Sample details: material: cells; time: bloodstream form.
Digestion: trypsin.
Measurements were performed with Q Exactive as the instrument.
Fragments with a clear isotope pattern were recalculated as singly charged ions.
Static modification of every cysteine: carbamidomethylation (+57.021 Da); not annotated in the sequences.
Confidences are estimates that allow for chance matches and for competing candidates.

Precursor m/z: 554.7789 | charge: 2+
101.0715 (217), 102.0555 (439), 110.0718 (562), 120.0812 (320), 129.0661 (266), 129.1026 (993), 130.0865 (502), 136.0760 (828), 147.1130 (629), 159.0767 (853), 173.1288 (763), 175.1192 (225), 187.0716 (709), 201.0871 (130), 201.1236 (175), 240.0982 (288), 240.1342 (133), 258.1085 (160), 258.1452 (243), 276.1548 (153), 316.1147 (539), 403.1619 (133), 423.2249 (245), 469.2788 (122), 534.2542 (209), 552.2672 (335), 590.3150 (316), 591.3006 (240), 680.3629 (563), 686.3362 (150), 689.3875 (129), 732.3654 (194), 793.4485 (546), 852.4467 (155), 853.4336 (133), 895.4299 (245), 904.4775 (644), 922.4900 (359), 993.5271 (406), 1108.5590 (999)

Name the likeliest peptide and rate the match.
DAELKEFEK (0.99)

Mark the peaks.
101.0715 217 none
102.0555 439 E immonium
110.0718 562 none
120.0812 320 F immonium
129.0661 266 none
129.1026 993 y1-H2O+
130.0865 502 y1-NH3+
136.0760 828 none
147.1130 629 y1+
159.0767 853 a2+
173.1288 763 none
175.1192 225 none
187.0716 709 b2+
201.0871 130 internal-AE
201.1236 175 none
240.0982 288 none
240.1342 133 none
258.1085 160 none
258.1452 243 y2-H2O+
276.1548 153 y2+
316.1147 539 b3+
403.1619 133 none
423.2249 245 y3+
469.2788 122 none
534.2542 209 y4-H2O+
552.2672 335 y4+
590.3150 316 none
591.3006 240 none
680.3629 563 y5+
686.3362 150 b6+
689.3875 129 none
732.3654 194 none
793.4485 546 y6+
852.4467 155 none
853.4336 133 none
895.4299 245 none
904.4775 644 y7-H2O+
922.4900 359 y7+
993.5271 406 y8+
1108.5590 999 precursor+